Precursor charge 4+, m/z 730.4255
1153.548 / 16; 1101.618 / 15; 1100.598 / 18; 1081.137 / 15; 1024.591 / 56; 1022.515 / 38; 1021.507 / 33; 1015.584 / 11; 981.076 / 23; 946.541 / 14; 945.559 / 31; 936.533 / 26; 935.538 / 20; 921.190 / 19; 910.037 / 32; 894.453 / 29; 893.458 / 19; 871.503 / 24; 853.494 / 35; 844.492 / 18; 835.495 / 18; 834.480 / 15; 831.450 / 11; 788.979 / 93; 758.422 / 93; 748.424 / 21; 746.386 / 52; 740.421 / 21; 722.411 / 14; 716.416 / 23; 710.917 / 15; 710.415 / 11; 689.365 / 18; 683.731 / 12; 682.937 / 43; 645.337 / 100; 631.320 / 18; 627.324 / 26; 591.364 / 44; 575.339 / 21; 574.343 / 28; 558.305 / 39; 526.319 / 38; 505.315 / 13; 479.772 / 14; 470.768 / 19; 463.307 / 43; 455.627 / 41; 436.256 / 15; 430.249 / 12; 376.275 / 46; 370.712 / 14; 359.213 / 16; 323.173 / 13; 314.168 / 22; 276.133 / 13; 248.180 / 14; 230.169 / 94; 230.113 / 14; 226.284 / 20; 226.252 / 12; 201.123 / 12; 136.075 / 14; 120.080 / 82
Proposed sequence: unknown
Neutral mass: 2917.673 Da

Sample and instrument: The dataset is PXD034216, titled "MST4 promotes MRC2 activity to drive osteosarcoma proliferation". The sample comes from Homo sapiens. Sample conditions: strain: SaOS-2; material: osteosarcoma cells; tmt mix: MST4 overexpression and empty vector control, three replicates each. The enzyme used for digestion was trypsin. Fragmentation: HCD; instrument: Orbitrap Fusion.